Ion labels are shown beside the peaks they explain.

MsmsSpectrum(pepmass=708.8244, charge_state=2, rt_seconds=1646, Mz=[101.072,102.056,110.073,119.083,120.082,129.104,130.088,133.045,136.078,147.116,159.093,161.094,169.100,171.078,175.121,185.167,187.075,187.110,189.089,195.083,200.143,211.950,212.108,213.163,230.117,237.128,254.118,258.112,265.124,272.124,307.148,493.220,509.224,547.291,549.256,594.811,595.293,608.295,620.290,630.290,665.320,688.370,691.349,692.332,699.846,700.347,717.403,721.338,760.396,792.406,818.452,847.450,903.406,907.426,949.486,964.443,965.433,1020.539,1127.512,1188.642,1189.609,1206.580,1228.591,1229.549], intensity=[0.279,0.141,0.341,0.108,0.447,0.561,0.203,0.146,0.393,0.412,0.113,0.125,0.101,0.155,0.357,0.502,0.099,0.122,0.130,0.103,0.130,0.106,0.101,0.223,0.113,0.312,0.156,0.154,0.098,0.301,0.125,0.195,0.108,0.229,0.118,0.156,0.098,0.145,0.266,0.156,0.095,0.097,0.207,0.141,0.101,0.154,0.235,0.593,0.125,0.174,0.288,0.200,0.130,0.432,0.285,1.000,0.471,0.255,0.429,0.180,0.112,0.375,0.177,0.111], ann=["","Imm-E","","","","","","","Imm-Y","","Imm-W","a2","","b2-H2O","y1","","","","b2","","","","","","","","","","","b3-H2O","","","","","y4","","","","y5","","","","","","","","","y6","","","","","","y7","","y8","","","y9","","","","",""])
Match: TSTYGWTANMER, firm, 99%
Mass error: +14.3 ppm | Backbone bonds with an ion: 8 of 11 | Precursor neutral mass: 1415.634 Da | Peptide ends: one end was not made by the enzyme

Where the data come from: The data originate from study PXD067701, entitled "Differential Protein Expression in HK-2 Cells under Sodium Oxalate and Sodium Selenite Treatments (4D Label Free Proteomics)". The analysed material came from Homo sapiens. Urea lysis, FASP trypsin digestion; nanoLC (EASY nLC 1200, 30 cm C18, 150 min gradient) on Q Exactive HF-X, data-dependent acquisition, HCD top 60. Protease for the digest: trypsin. Precursor fragmentation: HCD.